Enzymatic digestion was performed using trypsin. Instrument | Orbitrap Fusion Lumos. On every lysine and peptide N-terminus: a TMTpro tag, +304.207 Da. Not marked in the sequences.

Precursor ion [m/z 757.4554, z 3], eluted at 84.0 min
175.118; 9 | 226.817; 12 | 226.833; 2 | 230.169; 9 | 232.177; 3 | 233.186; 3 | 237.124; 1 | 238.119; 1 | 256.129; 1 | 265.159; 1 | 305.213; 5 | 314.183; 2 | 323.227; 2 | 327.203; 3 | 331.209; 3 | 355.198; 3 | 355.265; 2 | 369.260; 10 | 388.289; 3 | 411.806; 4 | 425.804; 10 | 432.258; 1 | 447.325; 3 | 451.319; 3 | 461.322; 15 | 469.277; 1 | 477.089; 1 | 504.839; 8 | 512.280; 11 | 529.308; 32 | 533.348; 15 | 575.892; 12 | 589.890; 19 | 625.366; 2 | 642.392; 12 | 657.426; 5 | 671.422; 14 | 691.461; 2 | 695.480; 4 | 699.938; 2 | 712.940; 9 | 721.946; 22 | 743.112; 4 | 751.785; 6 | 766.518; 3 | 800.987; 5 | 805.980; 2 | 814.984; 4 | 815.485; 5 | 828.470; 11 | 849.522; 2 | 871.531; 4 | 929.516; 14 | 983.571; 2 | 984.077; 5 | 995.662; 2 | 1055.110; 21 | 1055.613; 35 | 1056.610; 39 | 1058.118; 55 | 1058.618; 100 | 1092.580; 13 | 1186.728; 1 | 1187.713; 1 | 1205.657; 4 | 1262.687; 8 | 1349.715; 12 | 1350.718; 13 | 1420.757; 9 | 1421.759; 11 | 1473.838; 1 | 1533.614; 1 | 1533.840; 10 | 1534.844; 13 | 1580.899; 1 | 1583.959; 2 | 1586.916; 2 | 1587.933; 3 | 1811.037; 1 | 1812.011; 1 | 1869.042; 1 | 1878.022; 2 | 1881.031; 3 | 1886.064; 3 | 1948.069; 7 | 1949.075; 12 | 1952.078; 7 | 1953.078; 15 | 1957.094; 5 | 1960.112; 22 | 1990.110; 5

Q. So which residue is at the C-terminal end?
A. That is arginine (R).

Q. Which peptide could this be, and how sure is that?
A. KLASGLYTWLPTGVR [0.99]

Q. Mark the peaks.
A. 175.12 is y1; 331.21 is y3; 432.26 is y4; 529.31 is y5; 265.16 is y5^2+; 642.39 is y6; 828.47 is y7; 929.52 is y8; 1092.58 is y9; 1205.66 is y10; 1262.69 is y11; 1349.72 is y12; 1420.76 is y13; 1533.84 is y14; 369.26 is b1^2+; 425.80 is b2^2+; 461.32 is b3^2+; 504.84 is b4^2+; 533.35 is b5^2+; 589.89 is b6^2+; 671.42 is b7^2+; 721.95 is b8^2+; 814.98 is b9^2+; 871.53 is b10^2+; 314.18 is y3-NH3; 512.28 is y5-NH3; 625.37 is y6-NH3; 712.94 is b8-H2O^2+; 805.98 is b9-H2O^2+; 751.79 is precursor-NH3^3+; 238.12 is PTG-H2O internal; 256.13 is PTG internal; 355.20 is PTGV internal; 305.21 is tag ion; 815.49 is b9^2+ isotope; 1350.72 is y12 isotope; 1421.76 is y13 isotope; 1534.84 is y14 isotope

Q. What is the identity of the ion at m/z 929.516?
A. The ion at m/z 929.516 is y8, corresponding to the last 8 residues (TWLPTGVR), charge 1+.

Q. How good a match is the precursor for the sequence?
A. The calculated value is m/z 757.4554, and the resulting error is 0.0 ppm.